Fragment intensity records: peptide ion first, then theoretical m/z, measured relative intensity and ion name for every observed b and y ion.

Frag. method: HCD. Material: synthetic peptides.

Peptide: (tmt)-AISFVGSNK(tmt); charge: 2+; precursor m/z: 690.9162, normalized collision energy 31
301.207 ... 80 = b1
376.276 ... 23 = y1
414.291 ... 78 = b2
490.319 ... 15 = y2
501.323 ... 40 = b3
577.351 ... 19 = y3
634.372 ... 100 = y4
648.392 ... 50 = b4
733.441 ... 52 = y5
747.460 ... 65 = b5
804.482 ... 15 = b6
880.509 ... 29 = y6
891.514 ... 10 = b7
967.541 ... 77 = y7
1005.557 ... 10 = b8
1080.625 ... 39 = y8

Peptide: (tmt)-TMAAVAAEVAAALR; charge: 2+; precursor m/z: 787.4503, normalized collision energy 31
175.119 ... 89 = y1
288.203 ... 8 = y2
331.218 ... 100 = b1
359.240 ... 10 = y3
430.277 ... 10 = y4
462.258 ... 78 = b2
501.314 ... 16 = y5
533.295 ... 84 = b3
600.383 ... 61 = y6
604.333 ... 94 = b4
703.401 ... 86 = b5
729.425 ... 16 = y7
774.438 ... 50 = b6
800.462 ... 46 = y8
845.475 ... 25 = b7
871.500 ... 75 = y9
970.568 ... 37 = y10
974.518 ... 43 = b8
1041.605 ... 41 = y11
1073.586 ... 15 = b9
1112.642 ... 38 = y12
1144.623 ... 11 = b10
1215.661 ... 10 = b11
1243.683 ... 36 = y13
1286.698 ... 7 = b12
1399.782 ... 4 = b13

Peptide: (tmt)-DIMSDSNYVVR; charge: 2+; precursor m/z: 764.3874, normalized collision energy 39
175.119 ... 74 = y1
274.187 ... 11 = y2
345.197 ... 100 = b1
373.256 ... 7 = y3
458.281 ... 42 = b2
536.319 ... 10 = y4
589.322 ... 33 = b3
650.362 ... 5 = y5
676.354 ... 11 = b4
737.394 ... 89 = y6
791.381 ... 54 = b5
852.421 ... 8 = y7
878.413 ... 19 = b6
939.453 ... 17 = y8
992.456 ... 57 = b7
1070.494 ... 21 = y9
1155.519 ... 22 = b8
1183.578 ... 35 = y10
1254.587 ... 7 = b9
1353.656 ... 8 = b10

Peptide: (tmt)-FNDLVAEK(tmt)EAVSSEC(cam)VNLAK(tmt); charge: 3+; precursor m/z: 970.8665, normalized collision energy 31
376.276 ... 100 = y1
447.313 ... 33 = y2
606.308 ... 83 = b3
674.440 ... 50 = y4
688.403 ... 33 = b8++
719.393 ... 33 = b4
752.924 ... 50 = b9++
788.443 ... 83 = b10++
818.461 ... 33 = b5
837.977 ... 67 = b11++
881.493 ... 33 = b12++
925.009 ... 17 = b13++
933.539 ... 50 = y6
947.029 ... 17 = y13++
989.530 ... 50 = b14++
1018.541 ... 17 = b7
1047.069 ... 33 = y15++
1062.582 ... 17 = y7
1069.546 ... 33 = b15++
1096.604 ... 17 = y16++
1119.080 ... 33 = b16++
1149.614 ... 17 = y8
1153.146 ... 67 = y17++
1176.101 ... 33 = b17++
1232.643 ... 33 = b18++
1236.646 ... 67 = y9
1267.680 ... 33 = y19++
1268.162 ... 33 = b19++
1406.751 ... 17 = y11

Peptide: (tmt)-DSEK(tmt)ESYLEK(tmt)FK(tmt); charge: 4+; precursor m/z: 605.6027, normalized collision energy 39
345.197 ... 88 = b1
376.276 ... 98 = y1
432.229 ... 9 = b2
440.805 ... 41 = y3++
458.280 ... 4 = y7+++
459.768 ... 14 = b4++
501.294 ... 3 = y8+++
505.326 ... 22 = y4++
523.344 ... 100 = y2
524.290 ... 32 = b5++
561.272 ... 27 = b3
561.868 ... 19 = y5++
567.806 ... 26 = b6++
620.380 ... 16 = y9+++
633.022 ... 11 = b10+++
643.400 ... 10 = y6++
649.337 ... 35 = b7++
686.916 ... 20 = y7++
692.405 ... 49 = y11+++
705.879 ... 18 = b8++
751.437 ... 22 = y8++
770.401 ... 17 = b9++

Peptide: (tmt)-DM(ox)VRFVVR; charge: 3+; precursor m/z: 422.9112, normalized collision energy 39
175.119 ... 100 = y1
260.666 ... 3 = y4++
274.187 ... 31 = y2
338.716 ... 8 = y5++
345.197 ... 86 = b1
373.256 ... 41 = y3
374.205 ... 14 = b4++
388.250 ... 34 = y6++
447.739 ... 10 = b5++
461.768 ... 5 = y7++
492.233 ... 20 = b2
497.273 ... 11 = b6++
520.324 ... 85 = y4
546.807 ... 2 = b7++
591.301 ... 3 = b3

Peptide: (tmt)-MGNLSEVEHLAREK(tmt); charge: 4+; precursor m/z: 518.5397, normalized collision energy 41
328.205 ... 5 = y6+++
331.213 ... 2 = y3++
361.211 ... 13 = b1
366.732 ... 8 = y4++
376.276 ... 35 = y1
404.242 ... 1 = y8+++
418.232 ... 22 = b2
423.274 ... 14 = y5++
476.267 ... 10 = y10+++
491.803 ... 38 = y6++
505.318 ... 8 = y2
532.275 ... 100 = b3
556.325 ... 34 = y7++
605.859 ... 32 = y8++
645.359 ... 21 = b4
670.380 ... 24 = y9++
713.896 ... 26 = y10++
770.438 ... 2 = y11++
845.541 ... 2 = y5
861.434 ... 12 = b6
960.502 ... 2 = b7
1089.545 ... 1 = b8
1111.642 ... 1 = y7

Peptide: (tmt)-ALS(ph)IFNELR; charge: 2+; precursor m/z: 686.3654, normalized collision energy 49
175.119 ... 100 = y1
288.203 ... 78 = y2
301.207 ... 77 = b1
414.291 ... 33 = b2
417.246 ... 6 = y3
531.289 ... 7 = y4
678.357 ... 8 = y5
791.441 ... 5 = y6

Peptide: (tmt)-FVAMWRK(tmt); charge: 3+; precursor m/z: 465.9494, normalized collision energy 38
266.692 ... 7 = y2++
359.732 ... 9 = y3++
376.276 ... 90 = y1
377.239 ... 44 = b1
425.252 ... 6 = y4++
460.771 ... 12 = y5++
476.307 ... 65 = b2
510.305 ... 25 = y6++
532.377 ... 2 = y2
547.344 ... 100 = b3
678.385 ... 40 = b4
718.456 ... 2 = y3
849.497 ... 2 = y4
864.464 ... 7 = b5
920.534 ... 4 = y5
1019.602 ... 3 = y6